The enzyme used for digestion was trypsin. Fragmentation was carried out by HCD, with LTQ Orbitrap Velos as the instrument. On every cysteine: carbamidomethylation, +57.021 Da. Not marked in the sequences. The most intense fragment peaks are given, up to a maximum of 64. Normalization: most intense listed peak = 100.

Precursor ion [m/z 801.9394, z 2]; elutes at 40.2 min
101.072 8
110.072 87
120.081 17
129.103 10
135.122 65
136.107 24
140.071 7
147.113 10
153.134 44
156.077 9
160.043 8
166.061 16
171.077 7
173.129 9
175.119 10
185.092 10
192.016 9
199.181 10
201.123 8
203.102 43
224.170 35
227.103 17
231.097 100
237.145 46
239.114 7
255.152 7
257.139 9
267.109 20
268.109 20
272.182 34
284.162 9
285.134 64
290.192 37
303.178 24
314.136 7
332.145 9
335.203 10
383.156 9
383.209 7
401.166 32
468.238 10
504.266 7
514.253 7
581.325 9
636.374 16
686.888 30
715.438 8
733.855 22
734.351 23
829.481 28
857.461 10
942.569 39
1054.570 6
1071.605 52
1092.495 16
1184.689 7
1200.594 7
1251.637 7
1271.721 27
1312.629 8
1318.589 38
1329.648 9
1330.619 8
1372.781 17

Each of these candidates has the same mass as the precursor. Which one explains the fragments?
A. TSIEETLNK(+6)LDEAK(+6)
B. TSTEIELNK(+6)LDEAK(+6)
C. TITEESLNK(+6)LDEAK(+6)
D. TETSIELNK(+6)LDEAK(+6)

Option D: TETSIELNK(+6)LDEAK(+6).

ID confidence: probable, 90%
Peak assignments:
135.122 y1-H2O
136.107 y1-NH3
153.134 y1
173.129 SI-CO internal
201.123 SI internal
203.102 a2
224.170 y2
231.097 b2
314.136 b3-H2O
332.145 b3
335.203 y3-H2O
401.166 b4-H2O
468.238 y4
514.253 b5-H2O
581.325 y5
636.374 y11++
686.888 y12++
715.438 y6
829.481 y7
942.569 y8
1054.570 y9-NH3
1071.605 y9
1184.689 y10
1271.721 y11
1372.781 y12